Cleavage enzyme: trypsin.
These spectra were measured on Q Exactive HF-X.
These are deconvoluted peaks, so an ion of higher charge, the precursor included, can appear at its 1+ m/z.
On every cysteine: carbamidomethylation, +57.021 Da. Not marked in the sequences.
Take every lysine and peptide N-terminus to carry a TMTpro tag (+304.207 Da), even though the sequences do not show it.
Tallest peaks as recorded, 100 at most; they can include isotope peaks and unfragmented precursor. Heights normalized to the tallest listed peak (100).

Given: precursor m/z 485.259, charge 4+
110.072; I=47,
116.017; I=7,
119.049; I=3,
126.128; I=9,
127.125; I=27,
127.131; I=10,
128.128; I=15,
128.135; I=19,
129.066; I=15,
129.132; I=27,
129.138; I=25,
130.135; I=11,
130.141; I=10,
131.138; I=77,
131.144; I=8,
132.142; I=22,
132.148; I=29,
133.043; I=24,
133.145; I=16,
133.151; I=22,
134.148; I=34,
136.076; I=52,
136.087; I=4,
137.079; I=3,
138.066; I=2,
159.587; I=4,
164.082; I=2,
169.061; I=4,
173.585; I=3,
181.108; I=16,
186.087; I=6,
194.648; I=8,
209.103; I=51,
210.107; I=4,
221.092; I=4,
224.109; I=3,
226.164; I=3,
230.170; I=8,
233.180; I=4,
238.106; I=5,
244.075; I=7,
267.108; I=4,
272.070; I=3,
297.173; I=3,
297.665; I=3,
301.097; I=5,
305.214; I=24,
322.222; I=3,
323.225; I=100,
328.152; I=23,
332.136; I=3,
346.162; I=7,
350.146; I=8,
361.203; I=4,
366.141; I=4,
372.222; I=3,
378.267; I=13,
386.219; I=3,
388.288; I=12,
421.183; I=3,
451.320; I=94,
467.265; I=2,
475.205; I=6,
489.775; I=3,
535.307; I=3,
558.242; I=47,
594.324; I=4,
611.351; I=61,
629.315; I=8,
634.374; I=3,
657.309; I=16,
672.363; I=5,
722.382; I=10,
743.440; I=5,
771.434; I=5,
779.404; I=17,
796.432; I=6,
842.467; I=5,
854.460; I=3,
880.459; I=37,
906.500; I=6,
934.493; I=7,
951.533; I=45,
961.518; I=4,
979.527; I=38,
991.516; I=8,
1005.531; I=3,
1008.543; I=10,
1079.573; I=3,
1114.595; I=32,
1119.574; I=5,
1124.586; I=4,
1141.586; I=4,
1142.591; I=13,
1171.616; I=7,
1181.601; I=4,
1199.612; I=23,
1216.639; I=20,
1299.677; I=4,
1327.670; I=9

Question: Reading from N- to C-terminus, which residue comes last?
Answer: K (lysine).

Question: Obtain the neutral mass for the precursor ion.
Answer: Evaluating 4 × (m/z − 1.00728) gives 1937.007 Da.

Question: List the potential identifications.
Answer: HAHETVYGQCK
Confidence in the match: very high, 99%

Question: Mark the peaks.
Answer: 110.072 = Imm-H, 126.128 = reporter, 127.125 = reporter, 127.131 = reporter, 128.128 = reporter, 128.135 = reporter, 129.132 = reporter, 129.138 = reporter, 130.135 = reporter, 130.141 = reporter, 131.138 = reporter, 131.144 = reporter, 132.142 = reporter, 132.148 = reporter, 133.043 = Imm-C(cam), 133.145 = reporter, 133.151 = reporter, 134.148 = reporter, 136.076 = Imm-Y, 137.079 = Imm-Y isotope, 226.164 = y(1)++, 297.665 = y(2)-NH3++, 305.214 = cleaved tag, 451.320 = y(1), 594.324 = y(2)-NH3, 611.351 = y(2), 722.382 = y(3)-NH3, 779.404 = b(4), 796.432 = y(4), 880.459 = b(5), 951.533 = a(6), 961.518 = b(6)-H2O, 979.527 = b(6), 1114.595 = a(7), 1124.586 = b(7)-H2O, 1142.591 = b(7), 1171.616 = a(8), 1181.601 = b(8)-H2O, 1199.612 = b(8), 1299.677 = a(9), 1327.670 = b(9)

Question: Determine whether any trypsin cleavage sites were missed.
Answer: The peptide contains none.

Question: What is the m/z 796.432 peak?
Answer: m/z 796.432 is y(4): the last 4 residues (GQCK), charge 1+.